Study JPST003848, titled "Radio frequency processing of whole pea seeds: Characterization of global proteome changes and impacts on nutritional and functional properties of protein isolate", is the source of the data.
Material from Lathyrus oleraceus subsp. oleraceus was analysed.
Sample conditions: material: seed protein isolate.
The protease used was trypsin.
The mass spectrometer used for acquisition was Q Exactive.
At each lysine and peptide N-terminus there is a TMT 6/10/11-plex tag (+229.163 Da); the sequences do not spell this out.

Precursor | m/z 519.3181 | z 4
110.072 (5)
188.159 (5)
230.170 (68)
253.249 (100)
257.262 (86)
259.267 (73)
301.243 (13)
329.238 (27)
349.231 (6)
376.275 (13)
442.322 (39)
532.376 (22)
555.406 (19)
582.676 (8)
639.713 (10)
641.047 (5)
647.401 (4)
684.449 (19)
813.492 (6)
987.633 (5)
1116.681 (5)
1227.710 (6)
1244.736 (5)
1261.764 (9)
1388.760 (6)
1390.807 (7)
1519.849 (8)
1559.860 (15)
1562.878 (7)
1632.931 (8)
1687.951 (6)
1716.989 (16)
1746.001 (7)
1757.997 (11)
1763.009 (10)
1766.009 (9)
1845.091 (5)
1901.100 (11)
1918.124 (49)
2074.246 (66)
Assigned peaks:
230.170: tag ion
301.243: a1
329.238: b1
376.275: y1
442.322: b2
532.376: y2
555.406: b3
582.676: y10^3
647.401: y3
684.449: b4
813.492: b5
987.633: y4-NH3
1116.681: y5-NH3
1244.736: y6-NH3
1261.764: y6
1390.807: y7
1519.849: y8
1632.931: y9
1746.001: y10
2074.246: parent
Putative peptide: VLLEEQEKDRK
Match confidence: 99%
PTMs: only the fixed ones | Theoretical neutral mass: 2073.2402 Da | Bonds covered: 8 of 10 | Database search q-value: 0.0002 | Measured neutral mass: 2073.243 Da | Residues whose order the peaks leave open: Q6-K8